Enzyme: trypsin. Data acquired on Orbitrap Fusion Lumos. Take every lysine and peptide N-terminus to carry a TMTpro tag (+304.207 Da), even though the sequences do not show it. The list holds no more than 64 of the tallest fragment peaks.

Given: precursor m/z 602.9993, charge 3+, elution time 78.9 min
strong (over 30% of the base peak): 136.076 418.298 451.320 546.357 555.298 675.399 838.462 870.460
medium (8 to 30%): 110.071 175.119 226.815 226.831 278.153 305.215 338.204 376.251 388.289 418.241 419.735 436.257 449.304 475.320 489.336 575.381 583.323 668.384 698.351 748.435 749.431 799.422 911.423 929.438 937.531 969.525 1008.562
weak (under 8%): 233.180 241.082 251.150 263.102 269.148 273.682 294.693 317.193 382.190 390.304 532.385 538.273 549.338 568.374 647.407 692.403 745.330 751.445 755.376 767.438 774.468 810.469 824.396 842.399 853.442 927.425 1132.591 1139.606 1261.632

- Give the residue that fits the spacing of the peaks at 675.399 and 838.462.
  Peak-to-peak difference 163.063; matches tyrosine (Y), residue mass 163.063.

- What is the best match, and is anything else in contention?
  LQEYVAMLHTAAR (confidence 99%)

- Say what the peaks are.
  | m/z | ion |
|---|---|
| 675.399 | b3+ |
| 136.076 | Y immonium |
| 838.462 | b4+ |
| 555.298 | y5+ |
| 418.298 | b1+ |
| 870.460 | y8+ |
| 546.357 | b2+ |
| 418.241 | y4+ |
| 668.384 | y6+ |
| 799.422 | y7+ |
| 278.153 | y5++ |
| 1008.562 | b6+ |
| 110.071 | H immonium |
| 969.525 | y9+ |
| 305.215 | whole tag |
| 175.119 | y1+ |
| 937.531 | b5+ |
| 317.193 | y3+ |
| 647.407 | a3+ |
| 269.148 | y5-H2O++ |
| 251.150 | internal-LH |
| 810.469 | a4+ |
| 538.273 | y5-NH3+ |
| 390.304 | a1+ |
| 1139.606 | b7+ |
| 1132.591 | y10+ |
| 1261.632 | y11+ |
| 382.190 | internal-MLH |

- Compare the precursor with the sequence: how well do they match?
  The calculated m/z comes out at 603.0000, for an error of -1.2 ppm.